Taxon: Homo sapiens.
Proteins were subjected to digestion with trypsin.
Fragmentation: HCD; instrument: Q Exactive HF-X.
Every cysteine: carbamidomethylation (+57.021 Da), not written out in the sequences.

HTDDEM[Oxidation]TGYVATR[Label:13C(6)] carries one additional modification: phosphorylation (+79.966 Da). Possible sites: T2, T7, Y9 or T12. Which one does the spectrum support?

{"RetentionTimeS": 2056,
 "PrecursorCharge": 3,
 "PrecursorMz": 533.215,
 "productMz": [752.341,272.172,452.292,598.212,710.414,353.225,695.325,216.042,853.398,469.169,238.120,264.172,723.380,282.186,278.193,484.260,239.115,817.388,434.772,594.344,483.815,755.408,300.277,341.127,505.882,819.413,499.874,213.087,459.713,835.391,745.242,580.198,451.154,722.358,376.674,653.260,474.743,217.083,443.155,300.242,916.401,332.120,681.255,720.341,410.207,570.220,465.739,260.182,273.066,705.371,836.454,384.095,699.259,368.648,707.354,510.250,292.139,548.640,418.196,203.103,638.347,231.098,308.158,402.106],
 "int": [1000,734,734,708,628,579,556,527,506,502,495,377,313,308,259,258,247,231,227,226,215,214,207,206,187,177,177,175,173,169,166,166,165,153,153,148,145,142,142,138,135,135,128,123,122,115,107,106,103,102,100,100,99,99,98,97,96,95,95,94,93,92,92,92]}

Fits Y9, not T7: y6^2+ at 376.674, y5 at 695.325 and y6 at 752.341. Take y2 at 282.186, y3 at 353.225 and y4 at 452.292: this evidence fits Y9 and not T12. The evidence from b5 at 598.212, y5 at 695.325 and y6 at 752.341 fits Y9 and not T2. It is on Y9, making the peptide HTDDEM[Oxidation]TGY[Phospho]VATR[Label:13C(6)].

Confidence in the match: 99%
Annotated peaks:
216.04	immonium Y(ph)
217.08	internal-TD
239.12	b2
264.17	y2-H2O
282.19	y2
353.23	y3
376.67	y6^2+
384.10	internal-TGY[Phospho]-H2O
402.11	internal-TGY[Phospho]
418.20	y7-H2O^2+
443.16	b8-H2O^2+
451.15	b4-H2O
452.29	y4
469.17	b4
570.22	a5
580.20	b5-H2O
598.21	b5
695.33	y5
745.24	b6
752.34	y6
835.39	y7-H2O
853.40	y7